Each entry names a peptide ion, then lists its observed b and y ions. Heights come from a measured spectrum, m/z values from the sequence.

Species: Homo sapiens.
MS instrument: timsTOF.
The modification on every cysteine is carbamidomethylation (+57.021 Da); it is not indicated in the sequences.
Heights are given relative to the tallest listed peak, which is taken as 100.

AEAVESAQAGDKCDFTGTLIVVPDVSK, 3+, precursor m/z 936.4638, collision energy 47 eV
201.087 15 b2
234.145 38 y2
272.124 95 b3
273.150 29 y5^2
333.213 31 y3
371.193 15 b4
428.761 22 y8^2
448.240 27 y4
485.303 24 y9^2
500.235 39 b5
545.293 83 y5
587.267 14 b6
644.361 100 y6
658.304 25 b7
659.291 26 b13^2
716.804 37 b14^2
743.430 90 y7
786.363 19 b8
790.338 35 b15^2
840.862 25 b16^2
856.514 89 y8
857.400 27 b9
869.373 26 b17^2
914.421 40 b10
969.598 54 y9
975.996 18 y18^2
1011.514 24 y19^2
1070.646 20 y10
1075.544 29 y20^2
1127.667 3 y11
1154.578 38 y22^2
1219.099 19 y23^2
1228.715 25 y12
1268.634 20 y24^2
1304.152 13 y25^2
1317.574 24 b13
1375.783 3 y13
1432.601 19 b14

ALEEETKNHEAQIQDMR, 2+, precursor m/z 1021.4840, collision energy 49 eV
306.159 71 y2
421.186 100 y3
443.214 77 b4
549.245 52 y4
572.256 67 b5
662.329 58 y5
673.304 54 b6
790.388 59 y6
801.399 34 b7
861.425 91 y7
915.442 82 b8
990.467 63 y8
1052.501 37 b9
1127.526 67 y9
1181.543 57 b10
1241.569 76 y10
1369.664 73 y11

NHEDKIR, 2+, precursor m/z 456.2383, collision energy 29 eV
252.109 64 b2
416.298 47 y3
496.179 50 b4
531.325 36 y4
660.367 100 y5
797.426 34 y6

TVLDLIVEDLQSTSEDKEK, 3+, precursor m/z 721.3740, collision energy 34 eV
314.207 8 b3
429.234 46 b4
519.277 73 y4
542.318 52 b5
582.791 18 y10^2
640.304 59 y11^2
704.826 85 y12^2
735.352 55 y6
754.360 55 y13^2
810.902 22 y14^2
836.400 25 y7
867.444 100 y15^2
923.432 29 y8
924.957 73 y16^2
981.499 70 y17^2
1051.490 8 y9
1279.601 30 y11
1408.644 9 y12